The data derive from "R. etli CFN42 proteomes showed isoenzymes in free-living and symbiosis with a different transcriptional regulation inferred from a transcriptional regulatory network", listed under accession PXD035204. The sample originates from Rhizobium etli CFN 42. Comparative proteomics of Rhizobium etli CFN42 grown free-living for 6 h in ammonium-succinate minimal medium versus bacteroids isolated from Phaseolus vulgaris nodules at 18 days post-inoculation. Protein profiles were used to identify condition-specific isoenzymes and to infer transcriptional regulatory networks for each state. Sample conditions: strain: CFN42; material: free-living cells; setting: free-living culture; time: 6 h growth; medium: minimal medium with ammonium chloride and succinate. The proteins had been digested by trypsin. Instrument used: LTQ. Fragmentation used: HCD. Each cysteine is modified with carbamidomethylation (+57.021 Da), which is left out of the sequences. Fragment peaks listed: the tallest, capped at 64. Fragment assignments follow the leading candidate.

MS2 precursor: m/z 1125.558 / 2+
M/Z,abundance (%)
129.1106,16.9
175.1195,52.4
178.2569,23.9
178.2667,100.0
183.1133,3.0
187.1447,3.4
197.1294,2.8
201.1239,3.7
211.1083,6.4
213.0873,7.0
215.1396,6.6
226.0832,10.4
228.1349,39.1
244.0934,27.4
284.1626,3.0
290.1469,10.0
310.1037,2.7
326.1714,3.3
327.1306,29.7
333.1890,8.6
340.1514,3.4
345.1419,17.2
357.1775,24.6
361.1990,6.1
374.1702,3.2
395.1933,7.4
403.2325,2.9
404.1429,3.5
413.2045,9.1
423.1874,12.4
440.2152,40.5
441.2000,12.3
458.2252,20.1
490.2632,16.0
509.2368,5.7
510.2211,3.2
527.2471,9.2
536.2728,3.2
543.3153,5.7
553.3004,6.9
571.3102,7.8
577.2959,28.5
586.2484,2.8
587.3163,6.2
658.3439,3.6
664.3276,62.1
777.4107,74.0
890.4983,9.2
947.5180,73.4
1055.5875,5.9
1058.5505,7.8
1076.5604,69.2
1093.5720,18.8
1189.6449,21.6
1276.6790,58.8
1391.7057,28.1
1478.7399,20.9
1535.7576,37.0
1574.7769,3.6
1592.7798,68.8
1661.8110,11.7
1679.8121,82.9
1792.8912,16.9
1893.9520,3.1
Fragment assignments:
175.1195 y1
183.1133 internal LS-H2O
187.1447 internal TL-CO
197.1294 internal TL-H2O
201.1239 internal LS
211.1083 b2-NH3
215.1396 internal TL
226.0832 internal NE-H2O
228.1349 b2
244.0934 internal NE
290.1469 y2
327.1306 internal NET-H2O
340.1514 b3-NH3
345.1419 internal NET
357.1775 b3
403.2325 y3
440.2152 b4-H2O
441.2000 b4-NH3
458.2252 b4
490.2632 y4
543.3153 a5
553.3004 b5-H2O
571.3102 b5
577.2959 y5
658.3439 b6
664.3276 y6
777.4107 y7
890.4983 y8
947.5180 y9
1058.5505 y10-H2O
1076.5604 y10
1189.6449 y11
1276.6790 y12
1391.7057 y13
1478.7399 y14
1535.7576 y15
1574.7769 y16-H2O
1592.7798 y16
1661.8110 y17-H2O
1679.8121 y17
1792.8912 y18
1893.9520 y19
Likeliest peptide: INETLSGGSDSIEGILSSSIDR
Assignment confidence: confident, 99%
Share of listed intensity explained: 80% | Cleavages seen: 20 of 21 | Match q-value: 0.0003 | Residues whose order the peaks leave open: I1-N2